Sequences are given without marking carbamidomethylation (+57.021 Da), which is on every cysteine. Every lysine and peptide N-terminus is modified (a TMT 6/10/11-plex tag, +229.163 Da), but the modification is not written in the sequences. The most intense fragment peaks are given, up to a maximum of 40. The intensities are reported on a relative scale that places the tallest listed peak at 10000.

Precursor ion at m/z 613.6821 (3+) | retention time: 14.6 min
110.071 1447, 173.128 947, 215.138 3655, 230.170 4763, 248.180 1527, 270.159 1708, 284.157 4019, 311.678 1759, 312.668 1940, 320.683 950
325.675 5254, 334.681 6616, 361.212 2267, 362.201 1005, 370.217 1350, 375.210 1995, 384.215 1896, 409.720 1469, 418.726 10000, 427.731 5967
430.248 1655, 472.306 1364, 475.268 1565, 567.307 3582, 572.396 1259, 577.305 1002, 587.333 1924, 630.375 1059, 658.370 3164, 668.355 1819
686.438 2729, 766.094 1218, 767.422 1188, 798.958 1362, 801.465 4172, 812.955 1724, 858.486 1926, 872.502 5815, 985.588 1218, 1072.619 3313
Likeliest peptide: EAHTVSIADNKPV
Match probability: 0.99
PTMs: only the fixed ones; Chemical formula: C75[13C]8H137N19[15N]2O25; Precursor error: -3.2 ppm; Share of listed intensity explained: 80%; Protein match: 60S ribosomal protein l21-like protein (CTHT_0011760, G0S0Z3); Organism: Chaetomium thermophilum; Measured neutral mass: 1838.024 Da; Cleavage: one end was not made by the enzyme; Residues whose order the peaks leave open: E1-A2, P12-V13
Marked peaks: {"110.07": "H immonium", "215.14": "y2", "230.17": "intact tag", "284.16": "b3^2", "325.68": "b4-H2O^2", "334.68": "b4^2", "375.21": "b5-H2O^2", "384.22": "b5^2", "418.73": "b6-H2O^2", "427.73": "b6^2", "430.25": "b2", "472.31": "NK internal", "475.27": "b7-H2O^2", "567.31": "b3", "572.40": "y3", "577.31": "b9^2", "587.33": "DNK internal", "658.37": "ADNK internal", "668.36": "b4", "686.44": "y4", "767.42": "b5", "801.47": "y5", "812.96": "b11^2", "872.50": "y6", "985.59": "y7", "1072.62": "y8"}

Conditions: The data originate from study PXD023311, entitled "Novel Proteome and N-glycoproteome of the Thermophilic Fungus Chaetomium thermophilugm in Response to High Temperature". Sample organism: Thermochaetoides thermophila. Conditions of this sample: strain: CGMCC 3.17990; material: mycelium; medium: CCM medium; time: 3 days growth; temperature: 30, 50 and 55 °C mixed in one TMT set; fraction: 14. The protease here was trypsin. The measurements used Q Exactive Plus as the mass spectrometer and HCD for fragmentation.